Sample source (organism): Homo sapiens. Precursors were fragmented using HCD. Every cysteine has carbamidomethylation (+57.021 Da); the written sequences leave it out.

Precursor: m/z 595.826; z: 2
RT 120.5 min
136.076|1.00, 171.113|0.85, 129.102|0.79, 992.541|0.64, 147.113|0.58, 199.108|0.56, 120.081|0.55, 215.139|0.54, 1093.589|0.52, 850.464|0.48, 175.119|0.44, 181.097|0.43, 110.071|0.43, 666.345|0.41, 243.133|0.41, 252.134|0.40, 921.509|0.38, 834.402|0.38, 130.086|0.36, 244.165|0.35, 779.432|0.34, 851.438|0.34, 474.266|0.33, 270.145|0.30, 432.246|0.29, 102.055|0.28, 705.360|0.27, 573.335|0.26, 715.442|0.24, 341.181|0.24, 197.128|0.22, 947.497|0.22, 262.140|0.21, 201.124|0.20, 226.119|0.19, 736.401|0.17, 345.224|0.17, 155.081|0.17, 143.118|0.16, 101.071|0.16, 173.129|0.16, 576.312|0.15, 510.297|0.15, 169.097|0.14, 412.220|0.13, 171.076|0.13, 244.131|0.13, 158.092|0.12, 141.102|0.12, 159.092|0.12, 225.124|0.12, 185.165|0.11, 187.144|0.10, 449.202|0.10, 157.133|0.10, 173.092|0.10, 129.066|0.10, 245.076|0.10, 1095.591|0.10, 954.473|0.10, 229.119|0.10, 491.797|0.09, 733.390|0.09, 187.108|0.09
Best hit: PTAAAIAYGLDK
Certainty: 0.50
Could also be: PTAAALAYGLDK, 0.50
Observed mass: 1189.637 Da
Fragment matches (best match): 147.113 (y1), 262.140 (y2), 432.246 (y4), 666.345 (y6), 779.432 (y7), 850.464 (y8), 921.509 (y9), 992.541 (y10), 1093.589 (y11), 199.108 (b2), 270.145 (b3), 341.181 (b4), 412.220 (b5), 129.102 (y1-H2O), 130.086 (y1-NH3), 244.131 (y2-H2O), 181.097 (b2-H2O), 252.134 (b3-H2O), 171.113 (a2), 155.081 (int TA-H2O), 173.092 (int TA), 201.124 (int LD-CO), 229.119 (int LD), 449.202 (int YGLD), 136.076 (Y immonium)